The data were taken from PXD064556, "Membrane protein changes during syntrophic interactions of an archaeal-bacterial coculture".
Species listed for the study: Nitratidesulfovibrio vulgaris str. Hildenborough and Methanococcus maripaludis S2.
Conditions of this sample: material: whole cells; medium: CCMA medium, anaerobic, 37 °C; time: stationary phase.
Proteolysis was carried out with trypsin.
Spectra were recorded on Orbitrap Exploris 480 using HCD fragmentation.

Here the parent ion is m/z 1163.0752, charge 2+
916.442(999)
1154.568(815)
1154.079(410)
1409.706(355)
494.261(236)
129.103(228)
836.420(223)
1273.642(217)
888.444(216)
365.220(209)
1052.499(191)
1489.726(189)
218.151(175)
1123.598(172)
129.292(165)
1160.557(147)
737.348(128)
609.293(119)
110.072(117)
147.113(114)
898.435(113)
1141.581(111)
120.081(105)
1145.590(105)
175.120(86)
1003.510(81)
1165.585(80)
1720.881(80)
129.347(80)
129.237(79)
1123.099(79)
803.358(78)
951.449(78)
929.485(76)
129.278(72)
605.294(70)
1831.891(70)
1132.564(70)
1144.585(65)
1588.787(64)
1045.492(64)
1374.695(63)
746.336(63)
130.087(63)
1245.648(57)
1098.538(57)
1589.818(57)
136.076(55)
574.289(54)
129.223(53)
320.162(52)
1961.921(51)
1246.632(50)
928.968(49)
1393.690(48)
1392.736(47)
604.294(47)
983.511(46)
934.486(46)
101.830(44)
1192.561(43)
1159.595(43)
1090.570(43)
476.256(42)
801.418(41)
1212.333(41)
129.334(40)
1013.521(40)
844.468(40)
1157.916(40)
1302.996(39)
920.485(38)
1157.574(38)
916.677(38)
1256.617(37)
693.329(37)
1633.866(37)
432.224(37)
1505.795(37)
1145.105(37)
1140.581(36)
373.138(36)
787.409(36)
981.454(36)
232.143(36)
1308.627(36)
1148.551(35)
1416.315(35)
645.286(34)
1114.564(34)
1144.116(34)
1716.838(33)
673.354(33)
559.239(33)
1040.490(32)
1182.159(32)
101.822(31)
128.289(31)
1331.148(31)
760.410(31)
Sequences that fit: {"ETERETGIPFITDVQDEFAK": 0.99}
Modified residues: none; Calculated mass: 2324.1172 Da; Mass error: +8.0 ppm; Intensity explained: 66%; Source protein: Glutamate synthase domain-containing protein (DVU_0671, Q72EA7); Position in protein: 521-540; Neutral mass: 2324.136 Da
Fragment ions: [(916.44, "b8"), (1154.57, "parent-NH3^2+"), (1154.08, "parent-H2O^2+"), (1409.71, "y12"), (494.26, "y4"), (129.10, "y1-H2O"), (836.42, "y7"), (1273.64, "b11"), (888.44, "a8"), (365.22, "y3"), (1052.50, "y9"), (1489.73, "b13"), (218.15, "y2"), (1160.56, "b10"), (737.35, "y6"), (609.29, "y5"), (147.11, "y1"), (898.44, "b8-H2O"), (120.08, "F immonium"), (1165.59, "y10"), (803.36, "b7"), (951.45, "y8"), (1831.89, "b16"), (1132.56, "a10"), (1588.79, "b14"), (1045.49, "b18-H2O^2+"), (1374.70, "b12"), (746.34, "b6"), (130.09, "y1-NH3"), (1245.65, "a11"), (1098.54, "y19^2+"), (574.29, "y10-H2O^2+"), (983.51, "y17^2+"), (476.26, "y4-H2O"), (1256.62, "b11-NH3"), (373.14, "internal QDE"), (1148.55, "y10-NH3"), (645.29, "b5"), (1716.84, "b15"), (673.35, "internal PFITDV")]